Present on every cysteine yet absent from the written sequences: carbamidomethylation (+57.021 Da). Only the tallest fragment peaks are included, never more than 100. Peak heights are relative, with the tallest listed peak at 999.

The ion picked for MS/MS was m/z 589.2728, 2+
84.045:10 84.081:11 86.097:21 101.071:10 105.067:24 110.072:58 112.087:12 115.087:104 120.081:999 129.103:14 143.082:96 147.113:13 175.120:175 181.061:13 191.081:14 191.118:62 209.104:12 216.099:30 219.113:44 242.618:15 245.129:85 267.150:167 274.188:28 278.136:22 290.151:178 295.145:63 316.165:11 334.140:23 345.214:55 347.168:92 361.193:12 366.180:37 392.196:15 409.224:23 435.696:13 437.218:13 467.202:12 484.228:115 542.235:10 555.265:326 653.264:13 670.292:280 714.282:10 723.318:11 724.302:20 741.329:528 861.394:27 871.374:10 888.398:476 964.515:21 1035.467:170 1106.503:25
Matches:
* AAFFADAHGDR 99%
Mass error: -0.1 ppm | Bonds covered: 10 of 10 | From protein: Transketolase 2 (tktB, A0ABY3YVY9) | Measured neutral mass: 1176.531 Da
Peaks accounted for:
y1	175.12
y3	347.17
y4	484.23
y5	555.27
y5²⁺	278.14
y6	670.29
y7	741.33
y9	1035.47
y10	1106.50
b2	143.08
b3	290.15
b4	437.22
b9	888.40
y4-NH3	467.20
y6-NH3	653.26
y7-H2O	723.32
y7-NH3	724.30
y8-NH3	871.37
b9-H2O²⁺	435.70
a2	115.09
a4	409.22
internal-AF-CO	191.12
internal-AH	209.10
internal-AF	219.11
internal-FF-CO	267.15
internal-FF	295.15
internal-FAD	334.14
internal-AFF	366.18
imm H	110.07
imm R-NH3	112.09
imm F	120.08

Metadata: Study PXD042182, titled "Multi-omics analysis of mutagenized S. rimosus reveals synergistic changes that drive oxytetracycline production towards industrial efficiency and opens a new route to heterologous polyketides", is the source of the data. The sample material stems from Streptomyces rimosus subsp. rimosus. Sample conditions: material: cells. Proteolytic enzyme: trypsin. MS/MS acquired on Q Exactive HF. Note that fragments of known charge are reported as if singly charged.